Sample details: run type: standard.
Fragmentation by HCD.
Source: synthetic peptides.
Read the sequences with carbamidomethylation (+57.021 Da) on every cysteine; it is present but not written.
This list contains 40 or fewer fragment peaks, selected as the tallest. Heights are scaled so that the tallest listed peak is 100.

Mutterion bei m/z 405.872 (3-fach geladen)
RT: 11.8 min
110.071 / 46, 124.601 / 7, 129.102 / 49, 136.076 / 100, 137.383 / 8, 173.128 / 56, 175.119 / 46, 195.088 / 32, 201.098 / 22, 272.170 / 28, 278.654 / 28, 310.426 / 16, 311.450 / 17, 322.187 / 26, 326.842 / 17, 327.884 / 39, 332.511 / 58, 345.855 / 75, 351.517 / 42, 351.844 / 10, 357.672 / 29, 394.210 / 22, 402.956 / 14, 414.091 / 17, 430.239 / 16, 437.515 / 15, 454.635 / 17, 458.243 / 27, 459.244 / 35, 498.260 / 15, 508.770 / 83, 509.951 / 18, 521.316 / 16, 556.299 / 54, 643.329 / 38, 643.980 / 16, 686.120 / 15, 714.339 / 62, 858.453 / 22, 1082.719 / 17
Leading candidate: YGHSKSPHFR
Est. probability: 0.99
Mods: none
Theoretical neutral mass: 1214.5945 Da
Bonds covered: 8 of 9
Measured neutral mass: 1214.594 Da
Order not shown by the fragments: S4-K5
Fragment matches: 175.119 y(1), 322.187 y(2), 459.244 y(3), 556.299 y(4), 278.654 y(4)²⁺, 643.329 y(5), 858.453 y(7), 498.260 y(8)²⁺, 332.511 y(8)³⁺, 351.517 y(9)³⁺, 110.071 immonium H, 136.076 immonium Y